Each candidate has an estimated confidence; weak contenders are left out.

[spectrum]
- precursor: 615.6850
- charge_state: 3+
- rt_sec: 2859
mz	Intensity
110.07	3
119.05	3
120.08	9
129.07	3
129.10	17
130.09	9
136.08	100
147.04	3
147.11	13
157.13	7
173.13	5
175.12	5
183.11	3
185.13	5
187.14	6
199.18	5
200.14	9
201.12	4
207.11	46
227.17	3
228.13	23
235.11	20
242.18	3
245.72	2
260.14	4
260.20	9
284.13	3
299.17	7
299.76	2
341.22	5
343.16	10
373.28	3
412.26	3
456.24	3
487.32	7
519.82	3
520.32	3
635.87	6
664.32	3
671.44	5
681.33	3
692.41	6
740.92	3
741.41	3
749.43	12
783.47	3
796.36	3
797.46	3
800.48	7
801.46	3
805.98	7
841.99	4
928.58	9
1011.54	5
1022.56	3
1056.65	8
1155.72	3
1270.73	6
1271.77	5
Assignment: YAINLDVQKEAINLLK
How sure: 0.99
Other contenders: none close
Mods: none
Precursor error: -4.1 ppm
Share of listed intensity explained: 82%
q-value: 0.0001
Species: Homo sapiens
Order taken from the database: Y1-A2, D6-V7, A11-I12
Identified fragments: imm Y (136.08), a2 (207.11), int. IN (228.13), b2 (235.11), y1-H2O (129.10), y1 (147.11), y13++ (749.43), int. NLD (343.16), int. IN-CO (200.14), y1-NH3 (130.09), y8 (928.58), y2 (260.20), y9 (1056.65), y14++ (805.98), y4 (487.32), int. AI-CO (157.13), y7 (800.48), int. AIN (299.17), y11 (1270.73), y11++ (635.87), y12++ (692.41), y3++ (187.14), y6 (671.44), int. INL (341.22), int. AI (185.13), int. LL-CO (199.18), y14-NH3++ (797.46), int. INLD (456.24), int. AINL (412.26), int. LL (227.17), y2-H2O (242.18), y7-NH3 (783.47), y9-H2O++ isotope (520.32), y13-NH3++ (740.92), y9-H2O++ (519.82), y3 (373.28)

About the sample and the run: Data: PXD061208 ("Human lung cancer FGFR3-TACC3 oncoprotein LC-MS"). Sample origin: Homo sapiens. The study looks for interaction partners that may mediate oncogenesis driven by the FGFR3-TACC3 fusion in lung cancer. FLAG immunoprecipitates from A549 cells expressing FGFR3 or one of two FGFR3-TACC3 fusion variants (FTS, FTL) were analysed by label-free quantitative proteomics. Digestion: trypsin. Spectra were acquired by HCD fragmentation; the instrument was Orbitrap Exploris 480.